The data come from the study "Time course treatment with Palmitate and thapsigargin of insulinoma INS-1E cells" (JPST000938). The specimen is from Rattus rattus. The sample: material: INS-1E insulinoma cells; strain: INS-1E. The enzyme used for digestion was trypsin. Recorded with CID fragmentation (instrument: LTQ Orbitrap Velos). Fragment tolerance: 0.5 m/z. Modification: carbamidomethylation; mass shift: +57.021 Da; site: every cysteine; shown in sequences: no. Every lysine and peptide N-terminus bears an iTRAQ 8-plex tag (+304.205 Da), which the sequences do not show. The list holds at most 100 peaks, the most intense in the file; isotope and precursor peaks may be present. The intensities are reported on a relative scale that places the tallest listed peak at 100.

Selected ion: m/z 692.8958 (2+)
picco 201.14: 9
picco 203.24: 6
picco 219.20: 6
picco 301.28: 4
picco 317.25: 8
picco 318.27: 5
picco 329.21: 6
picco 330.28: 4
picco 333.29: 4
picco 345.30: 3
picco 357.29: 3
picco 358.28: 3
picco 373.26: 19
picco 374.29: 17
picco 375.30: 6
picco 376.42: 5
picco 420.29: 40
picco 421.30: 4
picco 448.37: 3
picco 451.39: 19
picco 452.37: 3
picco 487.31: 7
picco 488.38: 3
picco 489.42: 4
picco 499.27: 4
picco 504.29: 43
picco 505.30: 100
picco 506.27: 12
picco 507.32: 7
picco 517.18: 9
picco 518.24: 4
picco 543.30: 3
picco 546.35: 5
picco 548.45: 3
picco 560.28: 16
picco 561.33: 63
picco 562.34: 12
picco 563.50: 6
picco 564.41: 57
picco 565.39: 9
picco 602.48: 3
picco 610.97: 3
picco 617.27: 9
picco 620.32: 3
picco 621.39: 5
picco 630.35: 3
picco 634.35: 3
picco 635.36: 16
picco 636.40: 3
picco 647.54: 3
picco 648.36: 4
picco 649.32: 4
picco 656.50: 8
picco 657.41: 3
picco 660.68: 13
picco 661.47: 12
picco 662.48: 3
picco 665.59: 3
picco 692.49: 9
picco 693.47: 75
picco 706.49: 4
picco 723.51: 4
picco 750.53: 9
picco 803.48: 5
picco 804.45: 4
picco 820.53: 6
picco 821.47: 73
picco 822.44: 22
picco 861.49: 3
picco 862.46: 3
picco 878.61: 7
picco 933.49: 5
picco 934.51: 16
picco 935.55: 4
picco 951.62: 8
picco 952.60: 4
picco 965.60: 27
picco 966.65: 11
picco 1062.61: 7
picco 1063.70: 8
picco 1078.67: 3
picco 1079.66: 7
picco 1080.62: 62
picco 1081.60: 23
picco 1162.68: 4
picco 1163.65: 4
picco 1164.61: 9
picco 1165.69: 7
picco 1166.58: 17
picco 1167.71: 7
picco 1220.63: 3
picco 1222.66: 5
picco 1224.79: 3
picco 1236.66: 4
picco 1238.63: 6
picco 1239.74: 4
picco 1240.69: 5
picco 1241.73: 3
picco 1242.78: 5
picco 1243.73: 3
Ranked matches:
1) DSQADLK - very strong, 98%
PTMs: only the fixed ones; Elemental formula: C45[13C]14H101N15[15N]2O20; Theoretical neutral mass: 1383.7819 Da; Error: -3.5 ppm; Intensity explained: 30%; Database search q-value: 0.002; Measured neutral mass: 1383.777 Da; Order taken from the database: none
Fragment matches:
420.29  b1
421.30  b1 M+1
451.39  y1
452.37  y1 M+1
507.32  b2
564.41  y2
565.39  y2 M+1
617.27  b3-H2O
635.36  b3
636.40  b3 M+1
706.49  b4
750.53  y4
803.48  b5-H2O
821.47  b5
822.44  b5 M+1
878.61  y5
934.51  b6
935.55  b6 M+1
965.60  y6
966.65  y6 M+1